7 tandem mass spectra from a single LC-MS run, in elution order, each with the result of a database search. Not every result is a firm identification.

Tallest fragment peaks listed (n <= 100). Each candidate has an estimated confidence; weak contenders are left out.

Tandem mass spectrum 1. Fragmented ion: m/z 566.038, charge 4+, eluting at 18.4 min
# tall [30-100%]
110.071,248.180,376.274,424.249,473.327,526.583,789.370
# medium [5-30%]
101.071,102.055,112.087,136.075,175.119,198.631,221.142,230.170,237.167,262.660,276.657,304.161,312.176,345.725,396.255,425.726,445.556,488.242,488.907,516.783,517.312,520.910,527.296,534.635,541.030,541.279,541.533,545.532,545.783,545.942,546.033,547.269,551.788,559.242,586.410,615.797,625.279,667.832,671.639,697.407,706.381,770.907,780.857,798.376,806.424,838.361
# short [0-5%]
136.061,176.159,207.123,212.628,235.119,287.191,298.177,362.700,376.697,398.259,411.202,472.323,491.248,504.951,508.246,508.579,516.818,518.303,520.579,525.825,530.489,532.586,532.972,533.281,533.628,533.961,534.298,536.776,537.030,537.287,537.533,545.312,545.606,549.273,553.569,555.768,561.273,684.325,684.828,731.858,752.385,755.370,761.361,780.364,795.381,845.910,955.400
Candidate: [TMT6plex]-GHQAEGHRYS[Phospho]QDLPK[TMT6plex] (confident, 99%)
Calculated mass: 2260.1156 Da; From protein: Ribonucleases P/MRP protein subunit POP1 isoform X1 (pop1, A0AC58HIA5); Residues the ladder does not order: G6-R8, Y9-D12
Peak identities: 376.274: y1, 473.327: y2, 237.167: y2²⁺, 586.410: y3, 755.370: y10²⁺, 287.191: b1, 424.249: b2, 212.628: b2²⁺, 276.657: b3²⁺, 312.176: b4²⁺, 752.385: b5, 376.697: b5²⁺, 551.788: b8²⁺, 838.361: b12²⁺, 559.242: b12³⁺, 706.381: y10-H3PO4²⁺, 770.907: y11-H3PO4²⁺, 806.424: y12-H3PO4²⁺, 534.298: b3-H2O, 667.832: b10-H3PO4²⁺, 731.858: b11-H3PO4²⁺, 789.370: b12-H3PO4²⁺, 845.910: b13-H3PO4²⁺, 396.255: a2, 101.071: imm(Q), 102.055: imm(E), 110.071: imm(H), 112.087: imm(R-NH3), 136.075: imm(Y), 230.170: cleaved tag

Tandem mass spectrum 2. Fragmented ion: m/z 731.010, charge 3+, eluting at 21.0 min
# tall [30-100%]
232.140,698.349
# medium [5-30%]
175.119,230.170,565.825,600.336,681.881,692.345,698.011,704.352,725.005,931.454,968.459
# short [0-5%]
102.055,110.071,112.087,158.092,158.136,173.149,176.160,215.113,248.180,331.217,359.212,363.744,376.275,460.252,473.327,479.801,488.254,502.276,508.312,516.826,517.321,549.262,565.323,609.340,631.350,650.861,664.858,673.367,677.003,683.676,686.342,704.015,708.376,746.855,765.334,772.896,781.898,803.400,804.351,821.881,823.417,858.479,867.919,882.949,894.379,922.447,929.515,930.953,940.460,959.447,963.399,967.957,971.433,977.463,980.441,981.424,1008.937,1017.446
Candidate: [TMT6plex]-EELK[TMT6plex]GDS[Phospho]ESETTDGR (confident, 99%)
Calculated mass: 2190.0095 Da; From protein: Remodeling and spacing factor 1 isoform X1 (rsf1b.1, A0A8M6Z8X0); Residues the ladder does not order: L3-K4, S9-E10, T11-D13
Peak identities: 175.119: y1, 232.140: y2, 549.262: y5, 765.334: y7, 894.379: y8, 359.212: b1, 488.254: b2, 479.801: b4²⁺, 508.312: b5²⁺, 565.825: b6²⁺, 821.881: b10²⁺, 980.441: b13²⁺, 158.092: y1-NH3, 215.113: y2-NH3, 963.399: y9-H3PO4, 746.855: y12-H3PO4²⁺, 803.400: y13-H3PO4²⁺, 867.919: y14-H3PO4²⁺, 600.336: b7-H3PO4²⁺, 664.858: b8-H3PO4²⁺, 708.376: b9-H3PO4²⁺, 772.896: b10-H3PO4²⁺, 823.417: b11-H3PO4²⁺, 931.454: b13-H3PO4²⁺, 971.433: b13-H2O²⁺, 331.217: a1, 698.349: precursor-H3PO4³⁺, 725.005: precursor-H2O³⁺, 102.055: imm(E), 112.087: imm(R-NH3), 230.170: cleaved tag

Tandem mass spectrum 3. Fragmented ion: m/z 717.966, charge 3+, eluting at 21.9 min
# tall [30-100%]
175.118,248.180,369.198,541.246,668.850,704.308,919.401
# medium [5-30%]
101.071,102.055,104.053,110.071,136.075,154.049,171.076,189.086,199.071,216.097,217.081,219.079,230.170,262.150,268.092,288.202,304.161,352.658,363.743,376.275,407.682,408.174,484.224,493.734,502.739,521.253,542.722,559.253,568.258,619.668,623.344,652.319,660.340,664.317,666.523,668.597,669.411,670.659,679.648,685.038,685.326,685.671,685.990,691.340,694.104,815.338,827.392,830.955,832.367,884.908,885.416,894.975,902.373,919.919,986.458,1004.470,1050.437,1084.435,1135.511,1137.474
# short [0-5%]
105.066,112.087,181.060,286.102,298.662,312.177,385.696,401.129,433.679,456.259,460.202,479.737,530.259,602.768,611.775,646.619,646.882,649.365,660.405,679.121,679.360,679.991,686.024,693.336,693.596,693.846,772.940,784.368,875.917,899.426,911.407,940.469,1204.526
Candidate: [TMT6plex]-SESDS[Phospho]SLSMSQYGDGHR (unlikely, 35%) or [TMT6plex]-S[Phospho]ESDSSLSMSQYGDGHR (unlikely, 30%) or [TMT6plex]-SES[Phospho]DSSLSMSQYGDGHR (unlikely, 30%) or [TMT6plex]-SESDSS[Phospho]LSMSQYGDGHR (unlikely, 5%)
Localization is not certain.
From protein: Stromal interaction molecule 1b isoform X1 (stim1b, A0AC58I7Q6)
Peak identities (top candidate): 175.118: y1, 312.177: y2, 369.198: y3, 484.224: y4, 541.246: y5, 704.308: y6, 352.658: y6²⁺, 832.367: y7, 919.401: y8, 460.202: y8²⁺, 1050.437: y9, 1137.474: y10, 815.338: y7-NH3, 407.682: y7-H2O²⁺, 408.174: y7-NH3²⁺, 902.373: y8-NH3, 1004.470: b8-H3PO4, 1084.435: b8-H2O, 1135.511: b9-H3PO4, 101.071: imm(Q), 102.055: imm(E), 104.053: imm(M), 110.071: imm(H), 112.087: imm(R-NH3), 136.075: imm(Y), 230.170: cleaved tag

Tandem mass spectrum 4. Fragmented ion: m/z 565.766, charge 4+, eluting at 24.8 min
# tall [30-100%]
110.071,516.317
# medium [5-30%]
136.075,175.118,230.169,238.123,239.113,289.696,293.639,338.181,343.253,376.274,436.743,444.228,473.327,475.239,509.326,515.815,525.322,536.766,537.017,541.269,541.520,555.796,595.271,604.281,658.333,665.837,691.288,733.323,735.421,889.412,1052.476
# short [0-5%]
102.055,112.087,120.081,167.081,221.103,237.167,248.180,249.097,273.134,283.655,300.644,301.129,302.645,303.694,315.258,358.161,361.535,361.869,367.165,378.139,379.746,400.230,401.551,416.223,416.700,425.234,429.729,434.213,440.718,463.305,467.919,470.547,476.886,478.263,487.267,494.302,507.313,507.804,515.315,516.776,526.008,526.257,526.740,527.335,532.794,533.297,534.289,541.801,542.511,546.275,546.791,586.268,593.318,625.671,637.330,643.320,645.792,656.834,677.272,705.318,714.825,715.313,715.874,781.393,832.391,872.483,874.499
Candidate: [TMT6plex]-LPS[Phospho]PEHTHYGVEEHYR (confident, 99%)
Calculated mass: 2259.0313 Da; Residues the ladder does not order: P2-H6
Peak identities: 175.118: y1, 338.181: y2, 475.239: y3, 238.123: y3²⁺, 604.281: y4, 302.645: y4²⁺, 733.323: y5, 367.165: y5²⁺, 832.391: y6, 416.700: y6²⁺, 889.412: y7, 1052.476: y8, 526.740: y8²⁺, 595.271: y9²⁺, 645.792: y10²⁺, 343.253: b1, 714.825: b10²⁺, 476.886: b10³⁺, 586.268: y4-H2O, 293.639: y4-H2O²⁺, 715.313: y5-H2O, 358.161: y5-H2O²⁺, 705.318: y11-H2O²⁺, 509.326: b3-H3PO4, 735.421: b5-H3PO4, 872.483: b6-H3PO4, 436.743: b6-H3PO4²⁺, 487.267: b7-H3PO4²⁺, 555.796: b8-H3PO4²⁺, 637.330: b9-H3PO4²⁺, 665.837: b10-H3PO4²⁺, 315.258: a1, 541.269: precursor-H3PO4⁴⁺, 221.103: HT-H2O internal, 239.113: HT internal, 273.134: HY-CO internal, 301.129: HY internal, 102.055: imm(E), 110.071: imm(H), 112.087: imm(R-NH3), 136.075: imm(Y), 230.169: cleaved tag, 541.520: precursor-H3PO4⁴⁺ iso1

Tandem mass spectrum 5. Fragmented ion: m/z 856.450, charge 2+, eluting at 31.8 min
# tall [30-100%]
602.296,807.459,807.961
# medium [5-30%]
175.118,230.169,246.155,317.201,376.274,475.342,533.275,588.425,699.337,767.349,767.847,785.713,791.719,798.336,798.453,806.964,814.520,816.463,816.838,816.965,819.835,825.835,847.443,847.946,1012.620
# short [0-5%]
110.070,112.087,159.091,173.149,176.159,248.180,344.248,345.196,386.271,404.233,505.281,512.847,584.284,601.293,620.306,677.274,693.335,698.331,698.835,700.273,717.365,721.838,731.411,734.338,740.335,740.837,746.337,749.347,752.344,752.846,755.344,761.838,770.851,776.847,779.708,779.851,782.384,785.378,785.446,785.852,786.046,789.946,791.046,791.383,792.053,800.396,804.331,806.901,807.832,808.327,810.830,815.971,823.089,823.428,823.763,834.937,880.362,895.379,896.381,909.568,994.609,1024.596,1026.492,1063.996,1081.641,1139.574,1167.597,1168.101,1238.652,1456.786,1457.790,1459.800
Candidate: [TMT6plex]-SSES[Phospho]PTPELVK[TMT6plex] (confident, 99%)
Calculated mass: 1710.8847 Da; From protein: C-Jun-amino-terminal kinase-interacting protein 4 isoform X1 (spag9b, A0AC58GWH5); Residues the ladder does not order: P5-T6, P7-E8
Peak identities: 376.274: y1, 475.342: y2, 588.425: y3, 814.520: y5, 1012.620: y7, 317.201: b1, 404.233: b2, 533.275: b3, 700.273: b4, 994.609: y7-H2O, 1081.641: y8-H3PO4, 602.296: b4-H3PO4, 800.396: b6-H3PO4, 880.362: b6-H2O, 1026.492: b8-H3PO4, 1139.574: b9-H3PO4, 1238.652: b10-H3PO4, 505.281: a3, 807.459: precursor-H3PO4²⁺, 847.443: precursor-H2O²⁺, 230.169: cleaved tag, 807.961: precursor-H3PO4²⁺ iso1, 847.946: precursor-H2O²⁺ iso1

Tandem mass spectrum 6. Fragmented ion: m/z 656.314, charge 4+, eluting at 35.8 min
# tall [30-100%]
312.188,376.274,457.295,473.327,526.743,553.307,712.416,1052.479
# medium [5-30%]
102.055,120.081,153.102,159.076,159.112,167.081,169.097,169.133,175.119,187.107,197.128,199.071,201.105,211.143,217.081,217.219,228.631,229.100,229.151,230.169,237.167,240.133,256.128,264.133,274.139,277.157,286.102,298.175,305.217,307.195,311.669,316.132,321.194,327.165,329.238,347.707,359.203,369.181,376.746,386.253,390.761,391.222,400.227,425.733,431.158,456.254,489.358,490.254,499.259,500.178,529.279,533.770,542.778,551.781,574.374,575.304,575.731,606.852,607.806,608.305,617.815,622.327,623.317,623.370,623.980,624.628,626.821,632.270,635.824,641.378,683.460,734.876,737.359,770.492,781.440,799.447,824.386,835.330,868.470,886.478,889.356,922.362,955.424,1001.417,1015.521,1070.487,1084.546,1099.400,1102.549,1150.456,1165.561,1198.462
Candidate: [TMT6plex]-VQPSASSESVSALPMSDS[Phospho]PPPSR (confident, 99%)
Calculated mass: 2621.2247 Da; From protein: NK-tumor recognition protein isoform X1 (nktr, A0ACD6B5K5); Residues the ladder does not order: P3-S4, V10-A12, P14-M15, D17-S18, P21-S22
Peak identities: 175.119: y1, 359.203: y3, 456.254: y4, 228.631: y4²⁺, 553.307: y5, 277.157: y5²⁺, 835.330: y7, 922.362: y8, 1150.456: y10, 575.731: y10²⁺, 632.270: y11²⁺, 329.238: b1, 457.295: b2, 641.378: b4, 712.416: b5, 799.447: b6, 886.478: b7, 1015.521: b8, 1102.549: b9, 622.327: y6-H3PO4, 311.669: y6-H3PO4²⁺, 737.359: y7-H3PO4, 369.181: y7-H3PO4²⁺, 824.386: y8-H3PO4, 955.424: y9-H3PO4, 1052.479: y10-H3PO4, 526.743: y10-H3PO4²⁺, 1165.561: y11-H3PO4, 623.370: b4-H2O, 781.440: b6-H2O, 868.470: b7-H2O, 1084.546: b9-H2O, 159.076: SA internal, 159.112: SV-CO internal, 169.097: SV-H2O internal, 187.107: SV internal, 199.071: SE-H2O internal, 201.105: PM-CO internal, 211.143: LP internal, 217.081: SE internal, 229.100: PM internal, 256.128: PSA internal, 274.139: SVS internal, 316.132: PMS internal, 431.158: PMSD internal, 102.055: imm(E), 230.169: cleaved tag

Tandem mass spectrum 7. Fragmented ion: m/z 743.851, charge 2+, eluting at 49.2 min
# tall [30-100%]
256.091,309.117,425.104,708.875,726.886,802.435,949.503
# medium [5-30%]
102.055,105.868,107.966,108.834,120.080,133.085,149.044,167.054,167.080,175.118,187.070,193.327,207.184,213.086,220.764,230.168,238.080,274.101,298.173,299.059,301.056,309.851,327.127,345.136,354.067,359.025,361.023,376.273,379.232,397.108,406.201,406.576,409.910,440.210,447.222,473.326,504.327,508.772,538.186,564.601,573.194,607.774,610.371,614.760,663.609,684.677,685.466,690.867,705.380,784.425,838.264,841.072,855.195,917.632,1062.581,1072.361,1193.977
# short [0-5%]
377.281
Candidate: [Acetyl]-SS[Phospho]GALFPSLVSGSR (likely, 70%) or [Acetyl]-S[Phospho]SGALFPSLVSGSR (unlikely, 30%)
Localization is not certain.
Peak identities (top candidate): 175.118: y1, 406.201: y4, 705.380: y7, 802.435: y8, 949.503: y9, 1062.581: y10, 354.067: b3, 425.104: b4, 538.186: b5, 784.425: y8-H2O, 256.091: b3-H3PO4, 327.127: b4-H3PO4, 440.210: b5-H3PO4, 102.055: a1, 397.108: a4, 298.173: PSL internal, 120.080: imm(F)

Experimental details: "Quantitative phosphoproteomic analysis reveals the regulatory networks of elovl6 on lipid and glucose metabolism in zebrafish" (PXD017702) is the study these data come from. The sample was prepared from Danio rerio. Experimental condition: material: liver; extract: IMAC phosphopeptide enrichment; tmt mix: wild type and elovl6 knockout livers. Digestion enzyme: trypsin. MS/MS on Q Exactive Plus, fragmentation by HCD.